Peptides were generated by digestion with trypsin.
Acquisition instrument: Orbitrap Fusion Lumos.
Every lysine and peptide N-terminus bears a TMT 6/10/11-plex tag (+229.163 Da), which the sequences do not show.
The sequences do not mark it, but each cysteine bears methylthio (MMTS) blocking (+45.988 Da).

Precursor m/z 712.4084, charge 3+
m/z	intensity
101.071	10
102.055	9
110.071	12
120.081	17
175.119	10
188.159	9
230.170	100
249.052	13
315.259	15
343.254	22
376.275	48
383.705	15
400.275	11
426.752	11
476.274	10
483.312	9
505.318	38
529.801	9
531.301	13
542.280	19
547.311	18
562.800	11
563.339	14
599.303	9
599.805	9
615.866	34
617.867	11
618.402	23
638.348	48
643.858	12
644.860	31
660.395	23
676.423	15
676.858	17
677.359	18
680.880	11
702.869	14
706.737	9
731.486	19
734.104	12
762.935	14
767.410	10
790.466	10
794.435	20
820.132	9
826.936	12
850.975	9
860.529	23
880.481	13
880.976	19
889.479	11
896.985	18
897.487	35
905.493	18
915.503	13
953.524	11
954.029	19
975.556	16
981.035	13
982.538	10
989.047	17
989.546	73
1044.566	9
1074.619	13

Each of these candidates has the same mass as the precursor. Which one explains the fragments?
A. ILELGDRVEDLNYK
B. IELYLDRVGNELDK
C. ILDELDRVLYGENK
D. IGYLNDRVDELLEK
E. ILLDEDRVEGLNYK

D, that is, IGYLNDRVDELLEK.

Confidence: firm
Assigned peaks: {"intact tag": 230.170, "b9^2": 638.348, "y1": 376.275, "y2": 505.318, "y13^2 isotope": 897.487, "y8^2": 615.866, "y5": 860.529, "y3": 618.402, "b1": 343.254, "b13^2 isotope": 880.976, "y4": 731.486, "y13^2": 896.985, "b6": 905.493, "y6": 975.556, "a1": 315.259, "b4": 676.423, "b10^2": 702.869, "b3": 563.339, "b13^2": 880.481, "b7^2": 531.301, "y7": 1074.619, "b2": 400.275, "b5": 790.466, "b7-17": 1044.566, "parent-17^3": 706.737, "immonium E": 102.055}